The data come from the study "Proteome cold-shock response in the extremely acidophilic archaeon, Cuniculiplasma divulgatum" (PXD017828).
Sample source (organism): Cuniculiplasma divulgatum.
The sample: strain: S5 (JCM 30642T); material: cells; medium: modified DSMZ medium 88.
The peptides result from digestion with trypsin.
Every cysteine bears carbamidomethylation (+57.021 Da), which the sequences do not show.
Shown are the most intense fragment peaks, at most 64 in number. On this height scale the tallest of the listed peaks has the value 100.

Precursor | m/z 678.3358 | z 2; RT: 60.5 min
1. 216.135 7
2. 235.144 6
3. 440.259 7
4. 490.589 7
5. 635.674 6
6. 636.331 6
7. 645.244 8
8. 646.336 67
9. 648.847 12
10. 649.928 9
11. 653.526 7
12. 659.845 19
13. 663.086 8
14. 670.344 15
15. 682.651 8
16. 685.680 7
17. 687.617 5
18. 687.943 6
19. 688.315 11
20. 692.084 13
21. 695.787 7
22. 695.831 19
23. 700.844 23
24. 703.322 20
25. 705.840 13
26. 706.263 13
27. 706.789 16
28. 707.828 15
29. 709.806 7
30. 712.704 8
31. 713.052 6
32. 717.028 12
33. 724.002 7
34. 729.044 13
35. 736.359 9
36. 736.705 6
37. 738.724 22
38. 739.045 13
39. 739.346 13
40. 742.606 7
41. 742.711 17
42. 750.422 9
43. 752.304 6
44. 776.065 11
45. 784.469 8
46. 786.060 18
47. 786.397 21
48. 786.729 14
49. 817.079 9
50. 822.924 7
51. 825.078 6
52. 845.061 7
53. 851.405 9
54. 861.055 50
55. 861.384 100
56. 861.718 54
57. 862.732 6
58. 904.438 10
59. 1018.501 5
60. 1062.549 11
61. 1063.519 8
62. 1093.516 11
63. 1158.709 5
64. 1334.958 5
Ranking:
  VYLEDFEIGDR	90%
Modifications: none
Calculated monoisotopic mass: 1354.6405 Da
Error: +12.2 ppm
Bond coverage: 3 of 10
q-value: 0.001
Species: Cuniculiplasma divulgatum
Order not shown by the fragments: V1-Y2, L3-E4, F6-R11
Explained peaks:
1. 216.135 7 <?>
2. 235.144 6 <a2>
3. 440.259 7 <?>
4. 490.589 7 <?>
5. 635.674 6 <?>
6. 636.331 6 <?>
7. 645.244 8 <?>
8. 646.336 67 <?>
9. 648.847 12 <?>
10. 649.928 9 <?>
11. 653.526 7 <?>
12. 659.845 19 <?>
13. 663.086 8 <?>
14. 670.344 15 <?>
15. 682.651 8 <?>
16. 685.680 7 <?>
17. 687.617 5 <?>
18. 687.943 6 <?>
19. 688.315 11 <?>
20. 692.084 13 <?>
21. 695.787 7 <?>
22. 695.831 19 <?>
23. 700.844 23 <?>
24. 703.322 20 <?>
25. 705.840 13 <?>
26. 706.263 13 <?>
27. 706.789 16 <?>
28. 707.828 15 <?>
29. 709.806 7 <?>
30. 712.704 8 <?>
31. 713.052 6 <?>
32. 717.028 12 <?>
33. 724.002 7 <?>
34. 729.044 13 <?>
35. 736.359 9 <y6>
36. 736.705 6 <?>
37. 738.724 22 <?>
38. 739.045 13 <?>
39. 739.346 13 <?>
40. 742.606 7 <?>
41. 742.711 17 <?>
42. 750.422 9 <?>
43. 752.304 6 <?>
44. 776.065 11 <?>
45. 784.469 8 <?>
46. 786.060 18 <?>
47. 786.397 21 <?>
48. 786.729 14 <?>
49. 817.079 9 <?>
50. 822.924 7 <?>
51. 825.078 6 <?>
52. 845.061 7 <?>
53. 851.405 9 <y7>
54. 861.055 50 <?>
55. 861.384 100 <?>
56. 861.718 54 <?>
57. 862.732 6 <?>
58. 904.438 10 <?>
59. 1018.501 5 <?>
60. 1062.549 11 <?>
61. 1063.519 8 <?>
62. 1093.516 11 <y9>
63. 1158.709 5 <?>
64. 1334.958 5 <?>